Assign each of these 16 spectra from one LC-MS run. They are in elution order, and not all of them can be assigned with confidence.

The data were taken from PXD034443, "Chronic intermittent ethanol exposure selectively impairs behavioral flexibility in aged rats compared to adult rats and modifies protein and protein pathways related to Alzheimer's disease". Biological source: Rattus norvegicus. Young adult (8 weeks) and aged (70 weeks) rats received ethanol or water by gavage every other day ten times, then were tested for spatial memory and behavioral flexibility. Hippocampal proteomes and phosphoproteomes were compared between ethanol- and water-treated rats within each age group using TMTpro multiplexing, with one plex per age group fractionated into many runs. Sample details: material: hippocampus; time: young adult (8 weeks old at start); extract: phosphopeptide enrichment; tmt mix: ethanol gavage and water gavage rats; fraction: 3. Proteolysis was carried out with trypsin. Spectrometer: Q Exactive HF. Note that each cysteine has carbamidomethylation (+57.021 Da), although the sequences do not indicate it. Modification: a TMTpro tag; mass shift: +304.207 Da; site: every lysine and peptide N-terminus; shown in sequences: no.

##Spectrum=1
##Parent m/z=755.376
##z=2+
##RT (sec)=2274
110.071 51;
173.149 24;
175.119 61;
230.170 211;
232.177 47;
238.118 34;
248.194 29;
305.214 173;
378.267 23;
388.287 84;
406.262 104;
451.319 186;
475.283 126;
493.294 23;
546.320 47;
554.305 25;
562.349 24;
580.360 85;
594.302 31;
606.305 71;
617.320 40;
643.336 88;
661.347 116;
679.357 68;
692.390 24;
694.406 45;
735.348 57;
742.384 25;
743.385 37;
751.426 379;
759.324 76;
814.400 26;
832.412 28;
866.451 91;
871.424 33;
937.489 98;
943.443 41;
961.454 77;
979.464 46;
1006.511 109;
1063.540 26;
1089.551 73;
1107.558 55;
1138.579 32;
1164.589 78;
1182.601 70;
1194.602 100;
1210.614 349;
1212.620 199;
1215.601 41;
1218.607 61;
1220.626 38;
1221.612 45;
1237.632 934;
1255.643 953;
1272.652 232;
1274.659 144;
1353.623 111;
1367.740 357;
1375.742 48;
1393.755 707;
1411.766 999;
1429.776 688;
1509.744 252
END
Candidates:
1) TS(ph)ADGNEK (0.99)
Bonds covered: 7 of 7
Peaks accounted for: y(4) (751.426); prec (1509.744); y(1) (451.319); whole tag (305.214); b(2)-H3PO4 (475.283); b(4)-H3PO4 (661.347); y(7)-H3PO4 (1006.511); b(1) (406.262); y(6) (937.489); y(5) (866.451); y(2) (580.360); b(7)-H3PO4 (961.454); b(4) (759.324); b(3)-H3PO4 (546.320); y(3) (694.406); b(6)-H3PO4 (832.412); y(2)-H2O (562.349); a(1) (378.267)

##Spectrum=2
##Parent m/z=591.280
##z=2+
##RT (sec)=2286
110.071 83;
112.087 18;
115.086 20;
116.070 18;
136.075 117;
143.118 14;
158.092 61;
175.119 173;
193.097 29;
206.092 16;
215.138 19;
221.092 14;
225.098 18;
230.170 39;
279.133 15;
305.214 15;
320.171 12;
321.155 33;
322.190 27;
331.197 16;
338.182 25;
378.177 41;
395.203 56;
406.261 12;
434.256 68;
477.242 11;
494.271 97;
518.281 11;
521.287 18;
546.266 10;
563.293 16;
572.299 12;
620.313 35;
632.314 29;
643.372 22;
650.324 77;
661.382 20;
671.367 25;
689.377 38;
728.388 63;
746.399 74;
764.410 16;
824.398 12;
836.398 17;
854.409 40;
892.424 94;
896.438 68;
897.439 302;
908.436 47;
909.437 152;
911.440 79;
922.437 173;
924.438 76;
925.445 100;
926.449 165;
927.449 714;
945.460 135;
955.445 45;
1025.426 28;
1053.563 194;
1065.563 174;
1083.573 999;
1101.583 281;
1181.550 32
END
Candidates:
1) ESS(ph)VGYR (0.98)
Bonds covered: 6 of 6
Peaks accounted for: y(1) (175.119); imm Y (136.075); y(4) (494.271); y(6)-H3PO4 (650.324); b(5)-H3PO4 (746.399); b(1) (434.256); y(1)-NH3 (158.092); y(3) (395.203); y(3)-NH3 (378.177); b(4)-H3PO4 (689.377); y(2)-NH3 (321.155); prec (1181.550); y(2) (338.182); imm R-NH3 (112.087); b(2) (521.287); y(5)-H3PO4 (563.293); whole tag (305.214); y(2)-H2O (320.171); a(1) (406.261); y(4)-NH3 (477.242)

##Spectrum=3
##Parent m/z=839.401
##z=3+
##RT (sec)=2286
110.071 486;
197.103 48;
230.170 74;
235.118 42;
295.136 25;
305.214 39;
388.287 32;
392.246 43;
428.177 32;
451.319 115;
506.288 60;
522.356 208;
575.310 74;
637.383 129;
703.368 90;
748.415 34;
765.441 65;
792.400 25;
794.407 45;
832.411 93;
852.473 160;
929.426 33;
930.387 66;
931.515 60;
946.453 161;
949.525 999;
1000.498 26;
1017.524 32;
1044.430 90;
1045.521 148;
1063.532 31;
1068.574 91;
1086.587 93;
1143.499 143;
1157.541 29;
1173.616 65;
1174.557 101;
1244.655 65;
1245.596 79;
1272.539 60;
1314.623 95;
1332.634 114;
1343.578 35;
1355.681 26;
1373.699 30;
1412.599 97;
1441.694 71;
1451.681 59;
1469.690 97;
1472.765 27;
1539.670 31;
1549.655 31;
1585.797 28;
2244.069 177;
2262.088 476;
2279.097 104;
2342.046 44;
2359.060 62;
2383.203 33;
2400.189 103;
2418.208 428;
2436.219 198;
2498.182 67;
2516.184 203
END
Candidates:
1) SNS(ph)QENVEASHPSQDAK (0.99)
Bonds covered: 14 of 16
Peaks accounted for: y(6) (949.525); imm H (110.071); y(2) (522.356); prec (2516.184); b(6)-H3PO4 (946.453); y(5) (852.473); b(7)-H3PO4 (1045.521); b(7) (1143.499); y(3) (637.383); y(1) (451.319); b(10)-H3PO4 (1332.634); b(8)-H3PO4 (1174.557); b(11)-H3PO4 (1469.690); b(10)-H2O (1412.599); b(5)-H3PO4 (832.411); y(7) (1086.587); y(7)-H2O (1068.574); b(4)-H3PO4 (703.368); b(6) (1044.430); b(9)-H3PO4 (1245.596); b(3)-H3PO4 (575.310); b(5) (930.387); y(4) (765.441); y(9) (1244.655); y(8) (1173.616); y(6)-H2O (931.515); b(8) (1272.539); b(2) (506.288); b(1) (392.246); int. HP (235.118); whole tag (305.214); b(9) (1343.578); y(4)-NH3 (748.415); int. PSQD (428.177); b(11)-H2O (1549.655); y(10) (1373.699); y(11) (1472.765); y(10)-H2O (1355.681)

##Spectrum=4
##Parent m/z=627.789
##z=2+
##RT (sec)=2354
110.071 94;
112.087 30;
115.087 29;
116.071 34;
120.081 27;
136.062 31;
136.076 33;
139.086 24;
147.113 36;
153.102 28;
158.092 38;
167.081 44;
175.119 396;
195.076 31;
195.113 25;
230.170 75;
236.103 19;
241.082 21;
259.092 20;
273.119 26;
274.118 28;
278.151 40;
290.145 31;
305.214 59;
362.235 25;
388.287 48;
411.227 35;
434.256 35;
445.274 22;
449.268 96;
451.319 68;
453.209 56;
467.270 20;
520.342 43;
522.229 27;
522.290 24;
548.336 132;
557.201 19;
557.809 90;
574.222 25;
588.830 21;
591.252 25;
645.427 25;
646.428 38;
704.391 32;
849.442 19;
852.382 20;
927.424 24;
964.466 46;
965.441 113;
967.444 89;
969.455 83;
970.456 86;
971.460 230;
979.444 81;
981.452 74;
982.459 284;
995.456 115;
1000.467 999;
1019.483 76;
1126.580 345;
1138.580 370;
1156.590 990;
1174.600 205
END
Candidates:
1) GSVSS(ph)YDR (0.80)
2) GSVS(ph)SYDR (0.20)
The doubt is over which residue is modified.
Peaks accounted for for the first candidate: y(1) (175.119); b(3) (548.336); b(2) (449.268); whole tag (305.214); y(3) (453.209); a(3) (520.342); y(1)-NH3 (158.092); imm Y (136.076); b(5)-H3PO4 (704.391); y(2) (290.145); imm R-NH3 (112.087); y(4)-H3PO4 (522.229); y(2)-NH3 (273.119); b(1) (362.235)

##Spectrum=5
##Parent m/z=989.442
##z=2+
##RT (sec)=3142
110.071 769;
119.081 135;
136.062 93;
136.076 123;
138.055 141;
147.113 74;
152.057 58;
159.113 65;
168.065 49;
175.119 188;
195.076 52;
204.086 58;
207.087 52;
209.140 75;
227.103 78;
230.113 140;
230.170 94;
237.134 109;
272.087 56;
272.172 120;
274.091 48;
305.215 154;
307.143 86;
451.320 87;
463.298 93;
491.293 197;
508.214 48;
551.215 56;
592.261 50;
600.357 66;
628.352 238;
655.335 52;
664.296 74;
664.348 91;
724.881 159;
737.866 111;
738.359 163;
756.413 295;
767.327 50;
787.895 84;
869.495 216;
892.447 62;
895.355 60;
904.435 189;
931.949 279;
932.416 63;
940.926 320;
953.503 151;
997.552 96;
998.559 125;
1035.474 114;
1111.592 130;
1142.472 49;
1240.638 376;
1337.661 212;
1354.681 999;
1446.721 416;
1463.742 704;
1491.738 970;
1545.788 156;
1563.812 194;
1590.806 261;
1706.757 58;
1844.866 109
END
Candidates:
1) WHQLQNENHVSS(ph)D (0.85)
2) WHQLQNENHVS(ph)SD (0.15)
The doubt is over which residue is modified.
Bonds covered: 10 of 12
Peaks accounted for for the first candidate: b(8) (1354.681); b(9) (1491.738); imm H (110.071); a(9) (1463.742); b(7) (1240.638); b(3) (756.413); b(10) (1590.806); b(2) (628.352); b(4) (869.495); b(8)-NH3 (1337.661); b(1) (491.293); whole tag (305.215); b(6) (1111.592); b(9)-NH3++ (737.866); int. HV (237.134); b(5) (997.552); a(1) (463.298); int. HV-CO (209.140); a(2) (600.357)

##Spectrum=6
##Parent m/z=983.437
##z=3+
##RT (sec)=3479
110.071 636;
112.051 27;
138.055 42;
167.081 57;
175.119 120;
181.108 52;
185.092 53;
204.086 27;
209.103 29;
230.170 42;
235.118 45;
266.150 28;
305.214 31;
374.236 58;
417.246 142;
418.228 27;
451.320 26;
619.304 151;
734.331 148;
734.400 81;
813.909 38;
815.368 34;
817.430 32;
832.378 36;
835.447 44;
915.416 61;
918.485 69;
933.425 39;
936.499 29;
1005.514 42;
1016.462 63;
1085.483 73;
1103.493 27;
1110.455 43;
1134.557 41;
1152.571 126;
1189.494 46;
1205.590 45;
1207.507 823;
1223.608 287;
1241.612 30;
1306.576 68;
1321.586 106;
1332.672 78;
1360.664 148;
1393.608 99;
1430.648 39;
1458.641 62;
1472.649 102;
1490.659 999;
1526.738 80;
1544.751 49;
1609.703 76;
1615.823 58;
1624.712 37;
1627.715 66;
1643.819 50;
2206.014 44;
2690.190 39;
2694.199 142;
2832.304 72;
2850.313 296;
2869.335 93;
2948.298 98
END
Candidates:
1) S(ph)SSSVTTSEAHPSVPSSSDDSDLER (0.75)
2) SSS(ph)SVTTSEAHPSVPSSSDDSDLER (0.10)
3) SS(ph)SSVTTSEAHPSVPSSSDDSDLER (0.05)
4) SSSS(ph)VTTSEAHPSVPSSSDDSDLER (0.05)
The doubt is over which residue is modified.
Peaks accounted for for the first candidate: y(14) (1490.659); y(11) (1207.507); imm H (110.071); b(10)-H3PO4 (1223.608); y(5) (619.304); y(6) (734.331); b(11)-H3PO4 (1360.664); y(3) (417.246); b(9)-H3PO4 (1152.571); y(1) (175.119); b(10) (1321.586); y(14)-H2O (1472.649); y(13) (1393.608); prec (2948.298); b(5)-H3PO4 (734.400); y(15)-H2O (1609.703); y(12) (1306.576); y(15) (1627.715); b(7)-H2O (1016.462); b(11) (1458.641); b(6)-H2O (915.416); int. PS-H2O (167.081); int. PS (185.092); int. AH-CO (181.108); b(14)-H3PO4 (1643.819); b(13)-H3PO4 (1544.751); y(11)-H2O (1189.494); int. HP (235.118); b(6)-H3PO4 (835.447); y(10) (1110.455); b(6) (933.425); a(11) (1430.648); b(13)-H2O (1624.712); b(5) (832.378); whole tag (305.214); b(7)-H3PO4 (936.499); int. AH (209.103); b(8)-H2O (1103.493)

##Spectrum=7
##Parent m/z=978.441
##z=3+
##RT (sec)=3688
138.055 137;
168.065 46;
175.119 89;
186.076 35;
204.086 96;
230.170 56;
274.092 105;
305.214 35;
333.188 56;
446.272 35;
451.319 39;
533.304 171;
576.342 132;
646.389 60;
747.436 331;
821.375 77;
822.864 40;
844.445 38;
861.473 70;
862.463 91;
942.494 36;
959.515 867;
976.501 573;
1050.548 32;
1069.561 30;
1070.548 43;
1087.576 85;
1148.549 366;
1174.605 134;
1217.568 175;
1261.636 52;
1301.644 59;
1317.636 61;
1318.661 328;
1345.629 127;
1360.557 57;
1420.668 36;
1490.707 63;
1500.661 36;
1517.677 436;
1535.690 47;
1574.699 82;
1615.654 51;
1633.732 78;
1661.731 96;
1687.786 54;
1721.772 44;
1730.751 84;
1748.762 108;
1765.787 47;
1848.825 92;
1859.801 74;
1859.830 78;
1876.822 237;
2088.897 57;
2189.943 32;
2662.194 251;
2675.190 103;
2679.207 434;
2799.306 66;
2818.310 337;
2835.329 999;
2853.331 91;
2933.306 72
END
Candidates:
1) RDGVEDGDS(ph)QGDGSSQPDTISIASR (0.99)
Bonds covered: 17 of 24
Peaks accounted for: y(9) (959.515); b(6) (976.501); b(12)-H3PO4 (1517.677); b(8) (1148.549); y(7) (747.436); y(13) (1318.661); b(16)-H3PO4 (1876.822); b(9)-H3PO4 (1217.568); y(5) (533.304); y(11) (1174.605); b(2) (576.342); b(10)-H3PO4 (1345.629); b(15)-H3PO4 (1748.762); b(14)-H3PO4 (1661.731); y(8) (862.463); y(1) (175.119); y(10) (1087.576); b(13)-H3PO4 (1574.699); y(19)-H3PO4 (1859.830); prec (2933.306); b(5) (861.473); y(15) (1490.707); y(6) (646.389); b(18)-H3PO4 (2088.897); y(3) (333.188); y(17)-H3PO4 (1687.786); y(12) (1261.636); b(12) (1615.654); y(10)-NH3 (1070.548); b(5)-NH3 (844.445); y(9)-NH3 (942.494); y(4) (446.272); whole tag (305.214); b(19)-H3PO4 (2189.943); y(10)-H2O (1069.561)

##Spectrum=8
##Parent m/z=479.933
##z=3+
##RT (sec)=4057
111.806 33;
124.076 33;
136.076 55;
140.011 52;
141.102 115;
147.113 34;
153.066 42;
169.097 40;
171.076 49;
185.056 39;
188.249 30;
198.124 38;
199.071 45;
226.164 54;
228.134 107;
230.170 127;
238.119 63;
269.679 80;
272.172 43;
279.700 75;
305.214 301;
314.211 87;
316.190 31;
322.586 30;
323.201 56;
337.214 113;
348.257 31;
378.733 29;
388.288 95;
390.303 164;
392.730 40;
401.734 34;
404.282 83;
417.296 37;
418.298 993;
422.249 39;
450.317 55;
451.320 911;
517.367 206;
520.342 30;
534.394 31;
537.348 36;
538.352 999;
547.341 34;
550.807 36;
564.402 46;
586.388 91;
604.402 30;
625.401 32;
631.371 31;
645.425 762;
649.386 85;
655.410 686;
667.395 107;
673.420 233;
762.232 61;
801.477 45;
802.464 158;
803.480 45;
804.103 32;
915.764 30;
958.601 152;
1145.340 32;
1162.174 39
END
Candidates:
1) LVSS(ph)ESK (0.85)
2) LVS(ph)SESK (0.15)
The doubt is over which residue is modified.
Bonds covered: 6 of 6
Peaks accounted for for the first candidate: y(2) (538.352); b(1) (418.298); y(1) (451.320); whole tag (305.214); b(4)-H3PO4 (673.420); b(2) (517.367); a(1) (390.303); b(5)-H3PO4 (802.464); y(3) (667.395); b(3)-H2O (586.388); y(3)-H2O (649.386); y(2)++ (269.679); y(1)++ (226.164); y(2)-H2O (520.342); b(3) (604.402)

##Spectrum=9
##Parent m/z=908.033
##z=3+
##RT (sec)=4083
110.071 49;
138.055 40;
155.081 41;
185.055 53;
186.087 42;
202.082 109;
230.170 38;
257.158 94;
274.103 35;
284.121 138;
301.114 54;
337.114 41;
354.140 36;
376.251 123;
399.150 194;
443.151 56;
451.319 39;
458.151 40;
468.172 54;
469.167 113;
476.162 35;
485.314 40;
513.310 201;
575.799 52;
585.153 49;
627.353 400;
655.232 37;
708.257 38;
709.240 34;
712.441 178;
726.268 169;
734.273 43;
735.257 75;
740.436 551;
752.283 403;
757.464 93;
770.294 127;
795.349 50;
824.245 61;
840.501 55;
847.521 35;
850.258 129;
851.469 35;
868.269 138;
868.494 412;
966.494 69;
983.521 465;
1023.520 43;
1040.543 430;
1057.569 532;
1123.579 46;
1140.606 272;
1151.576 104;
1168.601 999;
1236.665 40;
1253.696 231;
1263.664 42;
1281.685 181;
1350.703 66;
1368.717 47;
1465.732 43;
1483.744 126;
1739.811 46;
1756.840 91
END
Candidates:
1) AHNLQDGQISDTGDPGEDS(ph)TS(ph)N (0.60)
2) AHNLQDGQISDTGDPGEDST(ph)S(ph)N (0.20)
3) AHNLQDGQISDTGDPGEDS(ph)T(ph)SN (0.15)
The doubt is over which residue is modified.
Peaks accounted for for the first candidate: b(8) (1168.601); b(4) (740.436); b(6) (983.521); b(7) (1040.543); b(5) (868.494); b(3) (627.353); a(8) (1140.606); a(9) (1253.696); b(2) (513.310); int. DPGE (399.150); b(9) (1281.685); a(4) (712.441); int. PGE (284.121); y(8)-H3PO4 (868.269); b(11) (1483.744); b(1) (376.251); y(2)-H3PO4 (202.082); b(8)-NH3 (1151.576); b(2)++ (257.158); b(14) (1756.840); b(6)-NH3 (966.494); b(10)-H2O (1350.703); a(5) (840.501); int. QDG (301.114); b(8)-H2O++ (575.799); y(5)-H3PO4 (585.153); imm H (110.071); b(10) (1368.717); b(14)-NH3 (1739.811); b(11)-H2O (1465.732); b(7)-NH3 (1023.520); int. GQ (186.087); b(9)-H2O (1263.664); int. PG (155.081); a(2) (485.314); b(5)-NH3 (851.469); int. DTG (274.103)

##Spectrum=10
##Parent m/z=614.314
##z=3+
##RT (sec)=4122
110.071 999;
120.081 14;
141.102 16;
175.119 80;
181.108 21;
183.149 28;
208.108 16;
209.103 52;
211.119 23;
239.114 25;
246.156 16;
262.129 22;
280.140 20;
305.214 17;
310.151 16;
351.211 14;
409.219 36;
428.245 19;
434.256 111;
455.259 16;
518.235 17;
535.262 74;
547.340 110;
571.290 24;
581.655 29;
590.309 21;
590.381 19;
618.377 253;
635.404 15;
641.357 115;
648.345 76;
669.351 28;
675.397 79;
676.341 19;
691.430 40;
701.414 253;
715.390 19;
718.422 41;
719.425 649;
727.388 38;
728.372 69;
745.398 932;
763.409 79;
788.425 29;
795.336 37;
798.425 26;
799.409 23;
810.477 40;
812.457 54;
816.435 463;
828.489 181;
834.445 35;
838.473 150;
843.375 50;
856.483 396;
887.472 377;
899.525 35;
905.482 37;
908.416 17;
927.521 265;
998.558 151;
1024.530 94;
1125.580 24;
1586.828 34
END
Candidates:
1) ELATHAAPLGS(ph)YAR (0.99)
Bonds covered: 10 of 13
Peaks accounted for: imm H (110.071); y(7)-H3PO4 (745.398); b(4) (719.425); y(8)-H3PO4 (816.435); b(5) (856.483); y(9)-H3PO4 (887.472); b(6) (927.521); b(3) (618.377); b(4)-H2O (701.414); a(5) (828.489); b(7) (998.558); b(5)-H2O (838.473); b(1) (434.256); b(2) (547.340); y(10)-H3PO4 (1024.530); y(1) (175.119); y(6)-H3PO4 (648.345); y(5)-H3PO4 (535.262); int. HA (209.103); y(7) (843.375); a(4) (691.430); y(3) (409.219); a(6) (899.525); prec-H3PO4+++ (581.655); int. TH (239.114); y(11)-H3PO4 (1125.580); int. TH-CO (211.119); int. HA-CO (181.108); int. HAA (280.140); a(3) (590.381); whole tag (305.214); int. ATH (310.151); y(2) (246.156); b(6)-H2O++ (455.259)

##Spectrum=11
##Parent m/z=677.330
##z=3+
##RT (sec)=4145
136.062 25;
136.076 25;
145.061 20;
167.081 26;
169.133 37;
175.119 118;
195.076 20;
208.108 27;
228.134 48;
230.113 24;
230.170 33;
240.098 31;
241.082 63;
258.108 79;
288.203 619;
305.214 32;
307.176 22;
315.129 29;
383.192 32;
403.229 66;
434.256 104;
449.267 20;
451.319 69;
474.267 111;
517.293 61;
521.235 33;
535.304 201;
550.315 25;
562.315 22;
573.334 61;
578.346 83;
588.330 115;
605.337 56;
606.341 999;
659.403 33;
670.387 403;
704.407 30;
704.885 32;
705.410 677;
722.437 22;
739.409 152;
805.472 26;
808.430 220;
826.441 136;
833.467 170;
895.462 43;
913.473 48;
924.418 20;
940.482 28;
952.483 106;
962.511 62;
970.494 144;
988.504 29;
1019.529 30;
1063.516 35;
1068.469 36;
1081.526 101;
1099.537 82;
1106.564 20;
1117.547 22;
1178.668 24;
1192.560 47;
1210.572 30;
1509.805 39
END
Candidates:
1) ETAVQEGSSS(ph)PVADIR (0.98)
Bonds covered: 14 of 15
Peaks accounted for: b(3) (606.341); b(4) (705.410); y(2) (288.203); y(6) (670.387); b(2) (535.304); b(5) (833.467); y(7)-H3PO4 (739.409); y(10)-H3PO4 (970.494); y(8)-H3PO4 (826.441); y(1) (175.119); b(3)-H2O (588.330); y(4) (474.267); b(1) (434.256); a(3) (578.346); y(11)-H3PO4 (1099.537); int. QE (258.108); y(3) (403.229); b(6) (962.511); y(5) (573.334); b(2)-H2O (517.293); int. VQ (228.134); y(9)-H3PO4 (913.473); y(10) (1068.469); whole tag (305.214); int. PVAD (383.192); int. QE-H2O (240.098); b(7) (1019.529); int. QEG (315.129); a(5) (805.472); int. QE-CO (230.113); b(8) (1106.564); y(8) (924.418); int. GS (145.061)

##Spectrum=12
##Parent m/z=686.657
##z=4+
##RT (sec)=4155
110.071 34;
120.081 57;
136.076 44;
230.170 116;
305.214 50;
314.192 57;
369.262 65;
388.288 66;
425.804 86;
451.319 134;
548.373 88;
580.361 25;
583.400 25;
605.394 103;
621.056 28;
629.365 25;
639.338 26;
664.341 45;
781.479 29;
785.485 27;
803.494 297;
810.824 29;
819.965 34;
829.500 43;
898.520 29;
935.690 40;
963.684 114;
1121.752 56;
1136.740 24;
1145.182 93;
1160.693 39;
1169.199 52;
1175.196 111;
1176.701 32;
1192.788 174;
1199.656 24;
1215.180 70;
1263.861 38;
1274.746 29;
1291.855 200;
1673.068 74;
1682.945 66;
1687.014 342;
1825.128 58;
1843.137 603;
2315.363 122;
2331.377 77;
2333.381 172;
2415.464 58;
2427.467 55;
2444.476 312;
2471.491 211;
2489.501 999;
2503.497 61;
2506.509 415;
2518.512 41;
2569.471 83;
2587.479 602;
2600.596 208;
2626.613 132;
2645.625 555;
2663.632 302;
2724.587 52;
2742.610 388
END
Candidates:
1) KLIGTAVPQRTS(ph)PTGPK (0.90)
2) KLIGTAVPQRT(ph)SPTGPK (0.10)
The doubt is over which residue is modified.
Bonds covered: 11 of 16
Peaks accounted for for the first candidate: b(12)-H3PO4 (1843.137); y(5) (803.494); b(7) (1291.855); b(6) (1192.788); y(1) (451.319); b(3) (963.684); y(3) (605.394); y(2) (548.373); b(2)++ (425.804); b(10) (1673.068); y(14)-H3PO4 (1682.945); b(1)++ (369.262); b(5) (1121.752); whole tag (305.214); a(3) (935.690); a(7) (1263.861); y(15)-H3PO4++ (898.520); y(5)-H2O (785.485); y(9)-H3PO4++ (629.365)

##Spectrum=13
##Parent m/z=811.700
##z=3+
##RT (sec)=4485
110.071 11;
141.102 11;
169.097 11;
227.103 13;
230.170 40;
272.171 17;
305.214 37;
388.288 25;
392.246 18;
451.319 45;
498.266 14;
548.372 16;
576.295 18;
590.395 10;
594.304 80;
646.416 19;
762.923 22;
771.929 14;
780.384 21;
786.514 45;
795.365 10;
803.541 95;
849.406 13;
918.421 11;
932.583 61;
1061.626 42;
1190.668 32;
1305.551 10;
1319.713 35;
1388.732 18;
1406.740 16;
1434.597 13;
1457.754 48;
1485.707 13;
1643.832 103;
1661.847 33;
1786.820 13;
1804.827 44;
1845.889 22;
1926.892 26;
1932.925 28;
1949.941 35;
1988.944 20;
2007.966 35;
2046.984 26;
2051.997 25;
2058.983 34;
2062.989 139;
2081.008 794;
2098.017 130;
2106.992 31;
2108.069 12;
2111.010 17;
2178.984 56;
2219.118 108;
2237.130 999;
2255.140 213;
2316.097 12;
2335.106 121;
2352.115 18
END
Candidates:
1) SSDWS(ph)S(ph)EEEEPVRK (0.90)
Bonds covered: 9 of 13
Peaks accounted for: y(4) (803.541); b(3) (594.304); y(5) (932.583); y(1) (451.319); y(4)-NH3 (786.514); y(6) (1061.626); whole tag (305.214); y(8) (1319.713); y(7) (1190.668); b(4) (780.384); b(1) (392.246); y(9)-H3PO4 (1388.732); b(3)-H2O (576.295); b(5)-H3PO4 (849.406); y(2)-NH3 (590.395)

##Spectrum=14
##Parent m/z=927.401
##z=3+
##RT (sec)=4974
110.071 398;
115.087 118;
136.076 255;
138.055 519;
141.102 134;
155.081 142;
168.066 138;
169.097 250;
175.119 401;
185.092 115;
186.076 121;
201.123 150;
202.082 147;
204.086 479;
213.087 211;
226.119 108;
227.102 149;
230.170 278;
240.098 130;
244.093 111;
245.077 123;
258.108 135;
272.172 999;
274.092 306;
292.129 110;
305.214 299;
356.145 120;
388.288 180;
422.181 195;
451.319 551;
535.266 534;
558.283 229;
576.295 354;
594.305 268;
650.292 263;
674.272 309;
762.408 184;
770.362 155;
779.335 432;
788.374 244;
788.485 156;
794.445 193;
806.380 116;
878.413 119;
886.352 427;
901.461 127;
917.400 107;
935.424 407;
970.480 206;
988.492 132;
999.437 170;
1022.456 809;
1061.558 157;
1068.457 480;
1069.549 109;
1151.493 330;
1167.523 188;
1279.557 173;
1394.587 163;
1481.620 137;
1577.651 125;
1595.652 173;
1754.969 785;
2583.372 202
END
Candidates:
1) SS(ph)DPDLSVNSDQESGVEDLSCR (0.80)
2) S(ph)SDPDLSVNSDQESGVEDLSCR (0.20)
The doubt is over which residue is modified.
Peaks accounted for for the first candidate: y(9) (1022.456); y(4) (535.266); b(7)-H2O (1068.457); y(6) (779.335); b(5) (886.352); y(8) (935.424); y(1) (175.119); b(3)-H3PO4 (576.295); y(10) (1151.493); b(3) (674.272); whole tag (305.214); y(5) (650.292); b(5)-H3PO4 (788.374); int. DP (213.087); y(3) (422.181); b(8)-H2O (1167.523); y(11) (1279.557); y(14) (1595.652); b(6) (999.437); y(12) (1394.587); int. LS (201.123); int. NS (202.082); y(13) (1481.620); int. QE (258.108); b(7)-H3PO4 (988.492); int. QE-H2O (240.098); b(6)-H3PO4 (901.461); y(14)-H2O (1577.651); int. ED (245.077); int. DP-CO (185.092); int. DQ (244.093)

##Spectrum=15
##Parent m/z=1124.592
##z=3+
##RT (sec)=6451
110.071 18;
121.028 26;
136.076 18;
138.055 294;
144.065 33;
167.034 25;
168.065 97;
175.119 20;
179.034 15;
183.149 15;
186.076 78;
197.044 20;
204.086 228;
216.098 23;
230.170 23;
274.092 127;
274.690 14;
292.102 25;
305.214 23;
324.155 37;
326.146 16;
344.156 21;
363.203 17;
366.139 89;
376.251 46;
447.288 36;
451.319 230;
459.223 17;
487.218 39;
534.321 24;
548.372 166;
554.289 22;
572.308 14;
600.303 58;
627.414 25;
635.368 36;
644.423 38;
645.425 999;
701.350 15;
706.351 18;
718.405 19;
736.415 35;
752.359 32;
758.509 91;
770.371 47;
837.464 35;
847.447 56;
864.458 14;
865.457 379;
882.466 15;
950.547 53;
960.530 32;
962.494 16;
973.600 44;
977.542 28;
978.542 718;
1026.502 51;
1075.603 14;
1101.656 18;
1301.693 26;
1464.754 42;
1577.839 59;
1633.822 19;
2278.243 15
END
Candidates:
1) AASTTELPPEYLT(ph)SPLSQQSQLPPK (0.45)
2) AASTTELPPEYLTS(ph)PLSQQSQLPPK (0.40)
3) AASTTELPPEYLTSPLS(ph)QQSQLPPK (0.15)
The doubt is over which residue is modified.
Peaks accounted for for the first candidate: y(3) (645.425); b(7) (978.542); b(6) (865.457); y(1) (451.319); y(2) (548.372); y(4) (758.509); b(12) (1577.839); int. PPEYL (600.303); b(6)-H2O (847.447); a(7) (950.547); b(1) (376.251); y(6) (973.600); b(11) (1464.754); int. PPEY (487.218); int. PPE (324.155); b(4) (635.368); b(2) (447.288); b(5) (736.415); a(6) (837.464); b(7)-H2O (960.530); b(10) (1301.693); y(3)-H2O (627.414); b(3) (534.321); int. SQ (216.098); whole tag (305.214); int. PLSQQ (554.289); int. SQQ (344.156); b(5)-H2O (718.405); imm Y (136.076); y(7) (1101.656); int. SQQ-H2O (326.146); y(2)++ (274.690); b(8) (1075.603)

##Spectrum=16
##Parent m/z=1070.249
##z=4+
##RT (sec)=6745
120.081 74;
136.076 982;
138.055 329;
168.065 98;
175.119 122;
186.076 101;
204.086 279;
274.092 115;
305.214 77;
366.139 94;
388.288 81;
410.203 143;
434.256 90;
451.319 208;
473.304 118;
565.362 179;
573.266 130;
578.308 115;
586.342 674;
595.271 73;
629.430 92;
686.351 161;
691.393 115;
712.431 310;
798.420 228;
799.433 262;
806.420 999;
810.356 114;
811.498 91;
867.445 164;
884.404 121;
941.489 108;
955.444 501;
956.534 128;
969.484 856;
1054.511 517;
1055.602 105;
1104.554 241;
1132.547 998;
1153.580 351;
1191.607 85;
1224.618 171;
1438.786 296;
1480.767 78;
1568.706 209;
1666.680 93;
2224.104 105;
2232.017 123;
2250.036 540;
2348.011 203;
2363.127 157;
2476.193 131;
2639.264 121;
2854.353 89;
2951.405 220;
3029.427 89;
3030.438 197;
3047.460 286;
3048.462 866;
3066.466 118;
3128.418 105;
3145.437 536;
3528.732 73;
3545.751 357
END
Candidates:
1) ESGLDYYPPSQYLLPVLEQDGAENSQDS(ph)PDGPTRR (0.95)
Bonds covered: 11 of 34
Peaks accounted for: b(5) (806.420); b(7) (1132.547); imm Y (136.076); y(28)-H3PO4 (3048.462); b(6) (969.484); y(5) (586.342); y(21)-H3PO4 (2250.036); a(7) (1104.554); y(7) (798.420); y(27)-H3PO4 (2951.405); y(15)-H3PO4 (1568.706); y(21) (2348.011); y(8)-H3PO4 (867.445); int. PPSQYL (686.351); y(22)-H3PO4 (2363.127); int. PPSQ (410.203); y(23)-H3PO4 (2476.193); int. PPSQY (573.266); y(1) (175.119); y(24)-H3PO4 (2639.264); b(3) (578.308); b(4) (691.393); a(6) (941.489); y(28)-H2O (3128.418); y(15) (1666.680); b(1) (434.256); y(26)-H3PO4 (2854.353); whole tag (305.214)